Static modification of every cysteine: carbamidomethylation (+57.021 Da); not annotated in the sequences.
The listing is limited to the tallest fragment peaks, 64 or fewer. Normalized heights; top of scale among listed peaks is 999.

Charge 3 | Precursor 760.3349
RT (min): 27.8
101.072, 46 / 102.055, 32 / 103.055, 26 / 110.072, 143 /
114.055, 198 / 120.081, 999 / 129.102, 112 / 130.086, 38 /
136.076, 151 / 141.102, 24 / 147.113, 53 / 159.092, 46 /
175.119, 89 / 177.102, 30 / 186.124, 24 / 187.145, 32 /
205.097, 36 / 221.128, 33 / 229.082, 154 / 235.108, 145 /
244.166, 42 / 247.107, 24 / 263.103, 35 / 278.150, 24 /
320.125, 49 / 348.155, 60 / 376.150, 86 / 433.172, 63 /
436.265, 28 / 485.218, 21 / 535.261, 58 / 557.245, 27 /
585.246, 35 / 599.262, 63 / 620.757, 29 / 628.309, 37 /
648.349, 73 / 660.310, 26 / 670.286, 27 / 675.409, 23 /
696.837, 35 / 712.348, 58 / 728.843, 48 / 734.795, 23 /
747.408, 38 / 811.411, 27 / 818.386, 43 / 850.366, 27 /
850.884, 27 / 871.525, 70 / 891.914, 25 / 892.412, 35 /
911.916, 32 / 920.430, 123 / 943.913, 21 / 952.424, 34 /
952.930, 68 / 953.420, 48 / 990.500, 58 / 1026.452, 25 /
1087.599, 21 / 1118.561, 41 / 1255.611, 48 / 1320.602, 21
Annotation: 175.119 y1 | 485.218 y3 | 599.262 y4 | 712.348 y5 | 811.411 y6 | 660.310 y10++ | 728.843 y11++ | 952.424 y15++ | 114.055 b1 | 229.082 b2 | 376.150 b3 | 433.172 b4 | 670.286 b11++ | 734.795 b12++ | 535.261 y4-CH4SO | 648.349 y5-CH4SO | 990.500 y8-CH4SO | 1118.561 y9-CH4SO | 1255.611 y10-CH4SO | 628.309 y10-CH4SO++ | 920.430 y15-CH4SO++ | 943.913 y15-NH3++ | 348.155 a3 | 177.102 int FG-CO | 205.097 int FG | 235.108 int DF-CO | 263.103 int DF | 320.125 int DFG | 101.072 immonium Q | 102.055 immonium E | 110.072 immonium H | 120.081 immonium F | 136.076 immonium Y | 952.930 y15++ M+1
ID: [Acetyl]-ADFGFNEHHQNEVINYM[Oxidation]R
Probability: 0.99
Mods: acetylation on the N-terminus and oxidation on M17 | Calculated mass: 2277.9862 Da | Mass error: -1.4 ppm | Cleavages seen: 12 of 17 | Precursor neutral mass: 2277.983 Da

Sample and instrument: The proteins had been digested by trypsin. Recorded on Q Exactive HF.